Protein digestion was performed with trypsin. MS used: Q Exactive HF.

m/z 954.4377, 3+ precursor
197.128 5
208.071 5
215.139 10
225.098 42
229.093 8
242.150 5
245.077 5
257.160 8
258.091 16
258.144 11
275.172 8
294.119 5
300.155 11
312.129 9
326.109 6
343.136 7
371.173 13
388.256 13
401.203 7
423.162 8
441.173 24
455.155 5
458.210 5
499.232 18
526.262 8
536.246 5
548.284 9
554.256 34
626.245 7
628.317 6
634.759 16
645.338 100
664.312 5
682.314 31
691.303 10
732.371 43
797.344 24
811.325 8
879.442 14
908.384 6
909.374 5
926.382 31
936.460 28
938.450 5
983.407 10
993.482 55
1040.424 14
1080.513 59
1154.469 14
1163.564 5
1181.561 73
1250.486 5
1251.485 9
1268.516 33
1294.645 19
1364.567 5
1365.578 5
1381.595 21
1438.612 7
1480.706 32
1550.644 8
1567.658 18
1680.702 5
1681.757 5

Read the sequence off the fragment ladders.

The precursor's neutral mass is 2860.291 Da, given m/z 954.4377 and charge 3+.

y ladder (C-terminus first), start = water + proton (19.018):
y2 275.172: +256.154 = a gap consistent with K + Q
y3 388.256: +113.084 = L/I
y4 548.284: +160.028 = C(+57.02)
y5 645.338: +97.054 = P
y6 732.371: +87.033 = S
y7 879.442: +147.071 = F
y8 936.460: +57.018 = G
y9 993.482: +57.022 = G
y10 1080.513: +87.031 = S
y11 1181.561: +101.048 = T
y12 1294.645: +113.084 = L/I
y(n) 1480.706: +186.061 = a gap consistent with W, or A + D, or E + G
From: last y ion; to: whole peptide (MH+); difference: 1380.59 = an unassigned stretch

For the b series, read from the N-terminus and start from a proton (1.007):
b2 225.098: +224.091 = a gap consistent with H + S
b3 312.129: +87.031 = S
b4 441.173: +129.044 = E
b5 554.256: +113.083 = L/I
b6 682.314: +128.058 = Q
b7 797.344: +115.030 = D
b8 926.382: +129.038 = E
b9 983.407: +57.025 = G
b10 1040.424: +57.017 = G
b11 1154.469: +114.045 = N
b12 1268.516: +114.047 = N
b13 1381.595: +113.079 = L/I
b14 1438.612: +57.017 = G
b15 1567.658: +129.046 = E

Partial sequence: <224.091>SELQDEGGNNLGELTSGGFSPC(cam)L<256.154>. L is written for L/I.

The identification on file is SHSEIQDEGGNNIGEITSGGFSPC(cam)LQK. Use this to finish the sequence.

224.091: SH, 224.091 by calculation
256.154: QK, 256.154 by calculation
Calculated mass 2860.293 Da; observed 2860.291 Da.

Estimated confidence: 0.99
Fragment annotation:
| m/z | ion |
|---|---|
| 197.128 | internal IT-H2O |
| 215.139 | internal IT |
| 225.098 | b2 |
| 229.093 | internal NN |
| 242.150 | internal IQ |
| 245.077 | internal DE |
| 257.160 | y2-H2O |
| 258.091 | internal PC(cam) |
| 258.144 | y2-NH3 |
| 275.172 | y2 |
| 294.119 | b3-H2O |
| 300.155 | internal IGE |
| 312.129 | b3 |
| 343.136 | internal GGNN |
| 371.173 | internal PC(cam)L |
| 388.256 | y3 |
| 401.203 | internal GEIT |
| 423.162 | b4-H2O |
| 441.173 | b4 |
| 499.232 | internal PC(cam)LQ |
| 526.262 | a5 |
| 536.246 | b5-H2O |
| 548.284 | y4 |
| 554.256 | b5 |
| 626.245 | b12-NH3++ |
| 628.317 | y5-NH3 |
| 634.759 | b12++ |
| 645.338 | y5 |
| 682.314 | b6 |
| 691.303 | b13++ |
| 732.371 | y6 |
| 797.344 | b7 |
| 879.442 | y7 |
| 926.382 | b8 |
| 936.460 | y8 |
| 983.407 | b9 |
| 993.482 | y9 |
| 1040.424 | b10 |
| 1080.513 | y10 |
| 1154.469 | b11 |
| 1181.561 | y11 |
| 1251.485 | b12-NH3 |
| 1268.516 | b12 |
| 1294.645 | y12 |
| 1364.567 | b13-NH3 |
| 1365.578 | b13-NH3 isotope |
| 1381.595 | b13 |
| 1438.612 | b14 |
| 1480.706 | y14 |
| 1550.644 | b15-NH3 |
| 1567.658 | b15 |